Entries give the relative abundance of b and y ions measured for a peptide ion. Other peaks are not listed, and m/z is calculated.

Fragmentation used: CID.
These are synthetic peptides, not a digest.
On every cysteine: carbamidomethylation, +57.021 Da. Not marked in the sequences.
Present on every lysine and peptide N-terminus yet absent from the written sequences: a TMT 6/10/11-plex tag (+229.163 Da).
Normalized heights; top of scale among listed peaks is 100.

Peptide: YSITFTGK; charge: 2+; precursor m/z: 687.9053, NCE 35
376.276 19 y1
393.234 41 b1
433.297 47 y2
480.266 61 b2
534.345 55 y3
593.350 59 b3
681.413 43 y4
694.397 22 b4
782.461 100 y5
841.466 22 b5
895.545 31 y6
942.513 30 b6
982.577 82 y7
999.535 34 b7

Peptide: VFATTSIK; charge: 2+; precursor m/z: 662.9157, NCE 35
329.239 50 b1
376.276 45 y1
476.307 39 b2
489.360 19 y2
547.344 37 b3
576.392 31 y3
648.392 19 b4
677.440 31 y4
749.440 14 b5
778.487 51 y5
836.472 17 b6
849.524 46 y6
949.556 8 b7
996.593 100 y7

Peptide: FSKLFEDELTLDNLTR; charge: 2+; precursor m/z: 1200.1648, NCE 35
377.239 3 b1
389.251 1 y3
464.271 2 b2
503.294 61 y4
618.321 7 y5
727.900 10 b8++
731.405 5 y6
784.442 5 b9++
821.529 21 b3
832.452 9 y7
834.966 6 b10++
891.508 3 b11++
934.613 21 b4
945.536 21 y8
949.022 24 b12++
968.533 6 y14++
1006.043 14 b13++
1012.049 15 y15++
1062.585 7 b14++
1074.579 85 y9
1081.681 17 b5
1113.109 12 b15++
1189.606 6 y10
1210.724 15 b6
1318.649 11 y11
1325.751 100 b7
1454.793 15 b8
1465.717 17 y12
1567.877 10 b9
1578.801 14 y13
1668.925 5 b10
1782.009 3 b11
1897.036 46 b12
1936.059 2 y14

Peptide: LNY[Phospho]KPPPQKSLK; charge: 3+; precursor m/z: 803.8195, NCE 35
343.254 10 b1
376.276 16 y1
457.297 9 b2
467.328 11 y4++
489.360 20 y2
529.296 25 b4++
531.358 2 y5++
576.392 25 y3
577.822 15 b5++
579.884 29 y6++
626.349 5 b6++
628.411 52 y7++
676.937 100 y8++
700.327 13 b3
738.904 7 b8++
855.566 23 y9++
917.533 12 b9++
933.650 14 y4
961.049 4 b10++
977.081 13 y10++
1017.591 9 b11++
1034.102 33 y11++
1057.585 51 b4
1061.708 4 y5
1154.638 5 b5
1158.761 20 y6
1255.814 16 y7
1352.867 37 y8
1476.802 2 b8

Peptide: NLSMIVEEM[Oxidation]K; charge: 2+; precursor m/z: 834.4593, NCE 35
344.213 33 b1
376.276 33 y1
457.297 33 b2
544.329 67 b3
675.370 67 b4
781.396 67 y4
788.454 100 b5
880.465 33 y5
887.522 67 b6
993.549 33 y6
1016.565 67 b7
1145.607 33 b8
1211.621 33 y8

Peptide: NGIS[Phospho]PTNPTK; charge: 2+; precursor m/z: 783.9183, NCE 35
344.213 5 b1
376.276 12 y1
401.235 7 b2
514.319 12 b3
574.376 48 y3
583.805 91 y8++
612.315 2 y9++
681.317 5 b4
688.419 13 y4
789.467 2 y5
879.417 6 b6
886.520 100 y6
993.460 21 b7
1053.518 3 y7
1166.602 2 y8
1191.561 3 b9
1223.623 4 y9

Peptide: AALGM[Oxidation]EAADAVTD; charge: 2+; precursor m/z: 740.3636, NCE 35
235.092 22 y2
334.161 22 y3
372.244 11 b2
405.198 11 y4
485.328 22 b3
520.225 11 y5
591.262 11 y6
662.299 22 y7
689.385 22 b5
818.428 33 b6
889.465 44 b7
960.502 56 b8
995.399 33 y10
1075.529 44 b9
1108.483 11 y11
1146.566 100 b10
1245.635 89 b11

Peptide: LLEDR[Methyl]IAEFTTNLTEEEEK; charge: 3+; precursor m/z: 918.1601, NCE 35
343.254 6 b1
376.276 18 y1
435.766 4 b5++
456.338 7 b2
492.308 2 b6++
497.251 1 y6++
505.318 22 y2
527.827 5 b7++
585.381 17 b3
592.348 24 b8++
634.361 30 y3
665.882 10 b9++
700.408 36 b4
716.406 15 b10++
763.404 37 y4
766.930 15 b11++
823.951 100 b12++
849.917 1 y12++
870.525 3 b5
880.493 70 b13++
885.436 3 y13++
892.446 38 y5
931.017 16 b14++
983.609 3 b6
993.494 60 y6
995.538 39 b15++
1027.036 54 y15++
1054.646 4 b7
1060.060 36 b16++
1084.550 30 y16++
1106.578 14 y7
1124.581 28 b17++
1149.071 6 y17++
1183.688 8 b8
1189.102 23 b18++
1205.613 15 y18++
1220.621 11 y8
1321.668 7 y9
1330.757 5 b9
1422.716 5 y10
1431.804 4 b10
1532.852 3 b11
1569.785 5 y11
1646.895 3 b12
1759.979 2 b13

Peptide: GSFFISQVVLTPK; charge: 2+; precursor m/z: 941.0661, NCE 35
374.224 3 b2
376.276 21 y1
473.328 100 y2
521.292 9 b3
574.376 26 y3
668.361 27 b4
687.460 22 y4
754.458 3 y11++
781.445 27 b5
786.529 23 y5
868.477 11 b6
885.597 14 y6
996.535 23 b7
1013.656 4 y7
1095.604 37 b8
1100.688 20 y8
1194.672 39 b9
1213.772 7 y9
1307.756 36 b10
1360.840 4 y10
1408.804 43 b11
1505.857 2 b12
1507.909 2 y11

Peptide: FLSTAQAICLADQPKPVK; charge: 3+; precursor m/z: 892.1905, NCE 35
376.276 20 y1
377.239 13 b1
475.344 15 y2
490.323 13 b2
572.397 44 y3
577.887 100 y6++
678.402 10 b4
727.461 5 y9++
749.440 13 b5
807.476 8 y10++
864.018 11 y11++
877.498 20 b6
899.537 5 y12++
929.655 7 y4
948.535 26 b7
963.566 7 y13++
999.085 7 y14++
1026.708 56 y5
1049.608 5 y15++
1052.087 20 b15++
1061.619 28 b8
1093.124 11 y16++
1150.148 31 b17++
1154.766 7 y6
1221.650 8 b9
1269.793 10 y7
1334.734 7 b10
1340.830 7 y8
1405.771 7 b11
1453.914 3 y9
1520.798 66 b12
1613.945 5 y10
1648.857 11 b13

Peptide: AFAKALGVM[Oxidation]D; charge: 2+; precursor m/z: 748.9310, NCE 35
281.080 6 y2
301.207 7 b1
380.149 1 y3
437.170 2 y4
448.276 7 b2
474.308 19 b5++
489.778 2 y7++
519.313 7 b3
525.297 3 y8++
530.850 52 b6++
550.254 8 y5
559.360 50 b7++
598.831 10 y9++
608.895 92 b8++
621.291 5 y6
682.412 100 b9++
876.571 8 b4
947.608 17 b5
978.549 12 y7
1049.586 5 y8
1060.692 11 b6
1117.713 5 b7
1196.655 5 y9
1216.782 5 b8

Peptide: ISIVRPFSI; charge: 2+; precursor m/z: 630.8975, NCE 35
343.254 24 b1
399.774 39 b5++
430.286 16 b2
463.255 13 y4
521.834 13 b7++
543.370 34 b3
565.350 26 b8++
619.356 5 y5
642.439 24 b4
718.425 16 y6
798.540 16 b5
831.509 13 y7
918.541 100 y8

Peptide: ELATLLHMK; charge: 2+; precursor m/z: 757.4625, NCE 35
359.213 19 b1
376.276 39 y1
472.297 22 b2
486.299 3 y6++
504.308 3 b7++
507.316 48 y2
543.334 22 b3
569.828 3 b8++
578.360 3 y8++
644.382 100 b4
870.550 49 b6
971.591 19 y6
1007.609 16 b7
1042.628 12 y7
1138.649 9 b8
1155.712 12 y8